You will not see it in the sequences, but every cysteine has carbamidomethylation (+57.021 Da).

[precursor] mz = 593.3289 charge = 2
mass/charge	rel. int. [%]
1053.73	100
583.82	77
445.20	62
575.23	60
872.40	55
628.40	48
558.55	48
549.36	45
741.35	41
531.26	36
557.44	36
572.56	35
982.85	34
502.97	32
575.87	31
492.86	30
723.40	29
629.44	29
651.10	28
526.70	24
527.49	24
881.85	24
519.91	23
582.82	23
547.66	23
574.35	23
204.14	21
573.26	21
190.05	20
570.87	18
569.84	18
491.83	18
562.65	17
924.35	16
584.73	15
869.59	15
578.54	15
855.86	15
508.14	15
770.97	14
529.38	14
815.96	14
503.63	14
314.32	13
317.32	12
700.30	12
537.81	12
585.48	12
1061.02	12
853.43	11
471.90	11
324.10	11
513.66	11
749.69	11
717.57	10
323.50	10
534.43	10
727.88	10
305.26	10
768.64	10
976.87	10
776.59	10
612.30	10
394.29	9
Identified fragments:
1053.73 → b10
445.20 → y4
872.40 → y8
628.40 → b6
558.55 → y5
741.35 → b7
557.44 → b5
982.85 → b9
723.40 → b7-H2O
204.14 → y2
869.59 → b8
314.32 → b3
317.32 → y3
Possible sequences:
1. SIIDQALQLAN (confidence 99%)
Mods: none
Theoretical neutral mass: 1184.6401 Da
Precursor mass error: +2.7 ppm
Matched intensity: 34%
Bonds covered: 7 of 10
Specificity: one end was not made by the enzyme

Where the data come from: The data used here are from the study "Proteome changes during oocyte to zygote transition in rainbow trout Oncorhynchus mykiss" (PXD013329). The origin of the sample is Oncorhynchus mykiss. The study measures proteome changes in rainbow trout eggs across the oocyte-to-zygote transition using label-free quantification. Eggs from six females were sampled unfertilized and at 50 min, 200 min and 15 h after fertilization. Conditions of this sample: material: egg; extract: 1% SDS lysate, in-gel trypsin digest. The digestion used trypsin. Instrument used: LTQ Orbitrap Elite. Fragmentation used: CID. Fragment m/z values are accurate only to about 0.5.